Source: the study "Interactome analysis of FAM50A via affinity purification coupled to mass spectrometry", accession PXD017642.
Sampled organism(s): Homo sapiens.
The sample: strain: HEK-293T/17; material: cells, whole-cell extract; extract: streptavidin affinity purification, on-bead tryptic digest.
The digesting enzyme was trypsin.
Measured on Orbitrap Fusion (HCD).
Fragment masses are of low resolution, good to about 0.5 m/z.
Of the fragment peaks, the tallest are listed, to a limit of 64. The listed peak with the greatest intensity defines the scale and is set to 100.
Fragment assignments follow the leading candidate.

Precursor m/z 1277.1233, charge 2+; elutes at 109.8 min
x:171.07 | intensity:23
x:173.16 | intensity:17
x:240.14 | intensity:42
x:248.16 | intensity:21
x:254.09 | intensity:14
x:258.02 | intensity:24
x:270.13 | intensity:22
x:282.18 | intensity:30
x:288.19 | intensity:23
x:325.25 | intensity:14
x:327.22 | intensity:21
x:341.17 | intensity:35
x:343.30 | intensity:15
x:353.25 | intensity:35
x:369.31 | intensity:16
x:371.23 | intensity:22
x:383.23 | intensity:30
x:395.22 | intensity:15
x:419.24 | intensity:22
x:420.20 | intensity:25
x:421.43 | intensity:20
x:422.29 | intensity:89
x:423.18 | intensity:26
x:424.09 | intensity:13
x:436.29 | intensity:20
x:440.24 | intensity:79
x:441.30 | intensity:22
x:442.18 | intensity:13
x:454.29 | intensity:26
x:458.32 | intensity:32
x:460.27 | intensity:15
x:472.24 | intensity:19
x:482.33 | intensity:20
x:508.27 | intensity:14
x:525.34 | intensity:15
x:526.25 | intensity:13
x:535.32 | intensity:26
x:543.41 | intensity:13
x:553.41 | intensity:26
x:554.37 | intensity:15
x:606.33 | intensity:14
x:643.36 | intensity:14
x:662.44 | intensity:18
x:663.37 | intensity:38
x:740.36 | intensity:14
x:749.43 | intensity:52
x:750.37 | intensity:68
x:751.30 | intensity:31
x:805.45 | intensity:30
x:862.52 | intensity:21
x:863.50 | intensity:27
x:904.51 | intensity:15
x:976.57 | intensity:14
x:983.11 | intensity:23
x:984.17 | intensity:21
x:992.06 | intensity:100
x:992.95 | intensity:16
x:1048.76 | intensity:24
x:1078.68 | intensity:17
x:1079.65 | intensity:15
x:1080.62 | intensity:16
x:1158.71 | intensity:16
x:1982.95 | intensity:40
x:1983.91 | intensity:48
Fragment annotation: 992.06 y20++, 440.24 b5-H2O, 750.37 y7, 1983.91 y20 isotope, 240.14 b3-H2O, 1982.95 y20, 663.37 y6, 353.25 b4-H2O, 458.32 b5, 751.30 y7 isotope, 863.50 y8, 553.41 b6-H2O, 420.20 y4, 1048.76 y21++, 983.11 y20-H2O++, 171.07 b2, 441.30 b5-H2O isotope, 371.23 b4, 248.16 y2, 343.30 a4, 976.57 y9, 606.33 y5, 543.41 a6
Peptide call: VASISLPTSCASAGTQCLISGWGN[+0.9840]TK, strong
Taxon: Bos taurus